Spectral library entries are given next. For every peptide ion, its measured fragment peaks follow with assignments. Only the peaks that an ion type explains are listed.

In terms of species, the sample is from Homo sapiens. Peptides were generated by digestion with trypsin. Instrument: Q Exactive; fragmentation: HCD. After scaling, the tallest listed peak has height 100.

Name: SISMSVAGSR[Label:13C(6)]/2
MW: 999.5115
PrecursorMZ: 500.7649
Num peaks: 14
173.1290 100 a2
181.1400 11 y1
191.0854 6 int. SM-CO
201.1241 20 b2
219.0803 5 int. SM
270.1461 9 b3-H2O
288.1576 7 b3
325.1923 7 y3
396.2318 13 y4
495.2991 6 y5
582.3318 27 y6
713.3687 11 y7
782.3972 4 y8-H2O
800.4056 71 y8
Estimated probability: 99%

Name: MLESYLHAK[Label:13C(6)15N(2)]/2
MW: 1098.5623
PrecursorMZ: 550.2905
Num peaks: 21
104.0534 37 immonium M
110.0719 51 immonium H
136.0761 57 immonium Y
137.1170 14 y1-H2O
155.1277 14 y1
209.1038 11 int. HA
215.1383 9 int. LE-CO
217.1376 100 a2
223.1559 12 int. LH-CO
226.1637 7 y2
243.1337 4 int. LE
245.1315 19 b2
251.1507 15 int. LH
345.2135 5 y3-H2O
363.2237 21 y3
476.3095 7 y4
639.3721 5 y5
726.4064 22 y6
837.4236 10 y7-H2O
855.4482 41 y7
968.5266 14 y8
Estimated probability: 99%

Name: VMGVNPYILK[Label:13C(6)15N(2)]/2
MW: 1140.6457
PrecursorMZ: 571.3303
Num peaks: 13
104.0536 16 immonium M
136.0760 49 immonium Y
137.1164 15 y1-H2O
203.1214 100 a2
231.1162 24 b2
268.2101 13 y2
288.1396 20 b3
374.2070 12 int. PYI
641.4133 54 y5
755.4541 16 y6
854.5143 16 y7
911.5502 91 y8
1042.5815 30 y9
Estimated probability: 99%

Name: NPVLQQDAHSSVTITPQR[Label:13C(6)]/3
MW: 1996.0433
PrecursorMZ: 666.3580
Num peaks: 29
101.0714 15 immonium Q
110.0718 71 immonium H
169.1339 24 int. PV-CO
181.1396 31 y1
184.1094 25 a2
195.0771 26 b2-NH3
197.1286 26 int. PV
209.1056 15 int. AH
212.1039 47 b2
226.1199 14 int. PQ
242.1496 17 int. LQ
254.1519 14 y4 2+
294.1447 70 b3-NH3
311.1725 66 b3
406.2513 32 y3
443.1907 15 int. QQDA
507.2983 49 y4
601.8340 23 y11 2+
620.3821 20 y5
714.3677 21 y13-H2O 2+
714.8679 32 y13-NH3 2+
721.4308 62 y6
723.3708 38 y13 2+
778.8912 58 y14-NH3 2+
787.4022 31 y14 2+
843.9492 100 y15 2+
907.5300 37 y8
994.5675 77 y9
1131.6163 22 y10
Estimated probability: 99%